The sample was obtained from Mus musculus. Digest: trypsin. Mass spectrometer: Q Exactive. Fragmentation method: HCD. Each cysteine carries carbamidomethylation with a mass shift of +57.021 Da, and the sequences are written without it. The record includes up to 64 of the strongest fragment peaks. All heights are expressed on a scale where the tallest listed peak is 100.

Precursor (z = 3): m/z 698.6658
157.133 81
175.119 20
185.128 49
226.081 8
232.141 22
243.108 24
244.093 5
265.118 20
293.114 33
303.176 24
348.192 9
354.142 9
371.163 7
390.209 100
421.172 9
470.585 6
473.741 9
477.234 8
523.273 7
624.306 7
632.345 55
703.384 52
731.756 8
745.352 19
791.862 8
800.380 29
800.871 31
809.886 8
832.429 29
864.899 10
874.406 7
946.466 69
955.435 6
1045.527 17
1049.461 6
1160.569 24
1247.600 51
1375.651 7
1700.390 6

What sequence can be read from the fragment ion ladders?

Neutral mass 2092.976 Da (precursor m/z 698.6658, 3+).

y-ion series, C-terminus onward, starting at 19.018 (water plus a proton):
y1 175.119: +156.101 = R
y2 232.141: +57.022 = G
y3 303.176: +71.035 = A
y4 390.209: +87.033 = S
y(n) 632.345: +242.136 = a gap that could be E + L/I, or K + N
y(n) 703.384: +71.039 = A
y(n) 832.429: +129.045 = E
y(n) 946.466: +114.037 = N
y(n) 1045.527: +99.061 = V
y(n) 1160.569: +115.042 = D
y(n) 1247.600: +87.031 = S
y(n) 1375.651: +128.051 = Q
Subtracting the last y ion from MH+: 718.33 = an unresolved gap

Start at 1.007 (a proton) and follow the b series from the N-terminus:
b2 185.128: +184.121 = a gap that could be A + L/I
b3 348.192: +163.064 = Y
b4 477.234: +129.042 = E
b(n) 1049.461: +572.227 = an unresolved gap

From b 477.234, y 1375.651 and the neutral mass: 242.11 = a gap that could be N + Q

Combined: [184.121]YE[242.11]QSDVNEA[242.136]SAGR. These steps give only the mass of each gap.

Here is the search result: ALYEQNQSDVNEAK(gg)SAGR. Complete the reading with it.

AL weighs 184.121, for the gap of 184.121.
QN weighs 242.102, for the gap of 242.11.
K(gg) weighs 242.138, for the gap of 242.136.
Calculated mass 2092.977 Da; observed 2092.976 Da.

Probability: 99%
Fragment assignments:
ion	m/z
a2	157.133
y1	175.119
b2	185.128
internal-NE-H2O	226.081
y2	232.141
internal-QN	243.108
internal-NE	244.093
internal-YE-CO	265.118
internal-YE	293.114
y3	303.176
b3	348.192
y4	390.209
internal-YEQ	421.172
y8++	473.741
b4	477.234
y9++	523.273
y11++	624.306
y5	632.345
y6	703.384
y13++	745.352
y14-H2O++	800.380
y14-NH3++	800.871
y7	832.429
y15-H2O++	864.899
y8	946.466
y16++	955.435
y9	1045.527
b9	1049.461
y10	1160.569
y11	1247.600
y12	1375.651